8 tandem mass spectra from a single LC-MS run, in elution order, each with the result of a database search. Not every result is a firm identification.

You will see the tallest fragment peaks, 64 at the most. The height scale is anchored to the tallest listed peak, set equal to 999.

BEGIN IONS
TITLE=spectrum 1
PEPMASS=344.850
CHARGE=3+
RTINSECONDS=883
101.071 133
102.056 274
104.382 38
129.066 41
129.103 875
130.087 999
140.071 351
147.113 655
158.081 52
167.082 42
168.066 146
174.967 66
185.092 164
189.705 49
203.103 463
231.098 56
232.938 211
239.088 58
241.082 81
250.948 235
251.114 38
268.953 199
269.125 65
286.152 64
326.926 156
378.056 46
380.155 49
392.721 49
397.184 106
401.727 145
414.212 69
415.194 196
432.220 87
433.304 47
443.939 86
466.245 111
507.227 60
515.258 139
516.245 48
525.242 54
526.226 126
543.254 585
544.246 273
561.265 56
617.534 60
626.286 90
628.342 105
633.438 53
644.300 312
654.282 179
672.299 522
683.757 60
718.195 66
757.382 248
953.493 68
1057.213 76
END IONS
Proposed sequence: no confident match
Measured neutral mass: 1031.528 Da

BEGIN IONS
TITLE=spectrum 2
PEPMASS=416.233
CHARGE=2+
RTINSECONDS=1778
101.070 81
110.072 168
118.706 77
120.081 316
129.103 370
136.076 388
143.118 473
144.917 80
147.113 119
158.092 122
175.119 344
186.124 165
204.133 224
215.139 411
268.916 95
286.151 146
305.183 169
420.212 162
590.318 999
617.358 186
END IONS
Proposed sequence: AGIGIDTGK
Reliability: 95%
Matched intensity: 45%
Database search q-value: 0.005
Measured neutral mass: 830.451 Da
Residues whose order the peaks leave open: A1-I3, G4-I5
Ion assignments: 101.070 = a2, 129.103 = y1-H2O, 147.113 = y1, 186.124 = y2-H2O, 204.133 = y2, 305.183 = y3, 420.212 = y4, 590.318 = y6

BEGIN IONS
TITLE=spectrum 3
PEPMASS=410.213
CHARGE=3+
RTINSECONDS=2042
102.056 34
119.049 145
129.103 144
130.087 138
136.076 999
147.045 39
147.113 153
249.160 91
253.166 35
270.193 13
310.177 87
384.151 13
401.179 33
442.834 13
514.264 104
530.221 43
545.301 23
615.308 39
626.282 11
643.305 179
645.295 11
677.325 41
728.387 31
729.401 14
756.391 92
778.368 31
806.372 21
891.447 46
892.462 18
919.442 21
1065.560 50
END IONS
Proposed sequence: YLREDELYK
Reliability: 90%
Matched intensity: 74%
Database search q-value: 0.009
Measured neutral mass: 1227.617 Da
Residues whose order the peaks leave open: L2-D5
Ion assignments: 102.056 = Imm-E, 129.103 = y1-H2O, 130.087 = y1-NH3, 136.076 = Imm-Y, 147.113 = y1, 249.160 = a2, 270.193 = int. LR, 310.177 = y2, 401.179 = int. RED, 514.264 = int. LRED, 530.221 = int. REDE, 677.325 = b5, 778.368 = y6-H2O, 806.372 = b6, 919.442 = b7, 1065.560 = y8

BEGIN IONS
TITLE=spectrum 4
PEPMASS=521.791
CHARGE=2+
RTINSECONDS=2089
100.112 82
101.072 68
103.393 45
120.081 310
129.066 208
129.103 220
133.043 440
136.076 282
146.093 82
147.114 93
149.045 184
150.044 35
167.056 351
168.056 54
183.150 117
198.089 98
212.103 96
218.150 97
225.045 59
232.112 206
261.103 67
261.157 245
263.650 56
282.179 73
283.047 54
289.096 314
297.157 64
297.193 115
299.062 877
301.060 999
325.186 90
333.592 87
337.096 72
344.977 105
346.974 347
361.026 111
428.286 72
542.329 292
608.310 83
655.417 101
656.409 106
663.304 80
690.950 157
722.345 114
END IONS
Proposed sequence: none found
Measured neutral mass: 1041.567 Da

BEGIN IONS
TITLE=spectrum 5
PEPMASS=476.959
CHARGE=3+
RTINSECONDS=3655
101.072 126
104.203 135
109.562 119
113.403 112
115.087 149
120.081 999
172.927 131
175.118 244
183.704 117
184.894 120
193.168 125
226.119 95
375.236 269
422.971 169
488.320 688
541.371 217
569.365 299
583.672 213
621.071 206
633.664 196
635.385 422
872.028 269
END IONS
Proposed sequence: KIDVLPQFLISR
Reliability: 90%
Matched intensity: 62%
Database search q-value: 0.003
Measured neutral mass: 1427.855 Da
Residues whose order the peaks leave open: K1-L5, P6-Q7, I10-S11
Ion assignments: 101.072 = Imm-Q, 120.081 = Imm-F, 175.118 = y1, 226.119 = int. PQ, 375.236 = y3, 488.320 = y4, 541.371 = a5, 569.365 = b5, 635.385 = y5

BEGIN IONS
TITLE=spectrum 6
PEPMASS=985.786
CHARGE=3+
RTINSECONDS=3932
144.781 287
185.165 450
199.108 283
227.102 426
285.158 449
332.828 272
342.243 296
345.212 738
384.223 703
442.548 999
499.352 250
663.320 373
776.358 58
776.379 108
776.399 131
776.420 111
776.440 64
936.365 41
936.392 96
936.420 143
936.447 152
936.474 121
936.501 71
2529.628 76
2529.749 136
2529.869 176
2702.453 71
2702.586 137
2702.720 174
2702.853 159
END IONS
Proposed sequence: VINGIPEVNYDLC[Carbamidomethyl]DSC[Carbamidomethyl]GIC[Carbamidomethyl]ITGC[Carbamidomethyl]PTK
Reliability: 60%
Measured neutral mass: 2954.336 Da
Ion assignments: 185.165 = a2, 345.212 = y3, 384.223 = b4, 663.320 = y6, 776.399 = y7, 936.420 = y8, 936.501 = b9

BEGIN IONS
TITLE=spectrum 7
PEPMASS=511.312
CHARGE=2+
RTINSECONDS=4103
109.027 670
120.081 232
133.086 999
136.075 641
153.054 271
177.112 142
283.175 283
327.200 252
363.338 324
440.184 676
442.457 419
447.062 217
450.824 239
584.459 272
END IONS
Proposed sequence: no reliable match
Measured neutral mass: 1020.609 Da

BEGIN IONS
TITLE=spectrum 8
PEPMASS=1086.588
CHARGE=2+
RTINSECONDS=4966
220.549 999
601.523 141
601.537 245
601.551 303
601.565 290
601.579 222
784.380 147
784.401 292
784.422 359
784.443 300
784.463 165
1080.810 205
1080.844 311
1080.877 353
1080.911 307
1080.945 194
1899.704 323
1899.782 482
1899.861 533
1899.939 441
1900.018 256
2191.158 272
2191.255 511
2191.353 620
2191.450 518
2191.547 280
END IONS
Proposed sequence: no peptide assigned
Measured neutral mass: 2171.161 Da

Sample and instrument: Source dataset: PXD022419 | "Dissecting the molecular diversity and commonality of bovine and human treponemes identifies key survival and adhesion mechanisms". Sample details: material: cell pellet. The proteins underwent trypsin digestion. What were the spectra measured on? Q Exactive.